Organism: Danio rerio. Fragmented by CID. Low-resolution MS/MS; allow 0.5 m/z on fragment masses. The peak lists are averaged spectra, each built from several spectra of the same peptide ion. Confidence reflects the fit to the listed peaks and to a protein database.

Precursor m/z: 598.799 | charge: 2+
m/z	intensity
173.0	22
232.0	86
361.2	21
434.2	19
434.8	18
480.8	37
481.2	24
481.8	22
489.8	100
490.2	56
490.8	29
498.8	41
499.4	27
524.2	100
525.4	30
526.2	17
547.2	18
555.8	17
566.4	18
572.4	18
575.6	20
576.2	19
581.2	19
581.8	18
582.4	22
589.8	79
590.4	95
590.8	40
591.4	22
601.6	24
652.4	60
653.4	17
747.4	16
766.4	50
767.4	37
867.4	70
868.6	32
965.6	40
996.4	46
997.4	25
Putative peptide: SIETNKYEGR (secure)
Explained intensity: 45% | Order not fixed by the main ion series: S1-I2, G9-R10
Peaks accounted for: 232.0 -> y2 +GR, 361.2 -> y3 +E, 524.2 -> y4 +Y, 652.4 -> y5 +K, 766.4 -> y6 +N, 867.4 -> y7 +T, 434.2 -> y7(2+), 996.4 -> y8 +E, 498.8 -> y8(2+), 173.0 -> a2, 589.8 -> parent-18(2+), 653.4 -> y5 iso1, 868.6 -> y7 iso1, 997.4 -> y8 iso1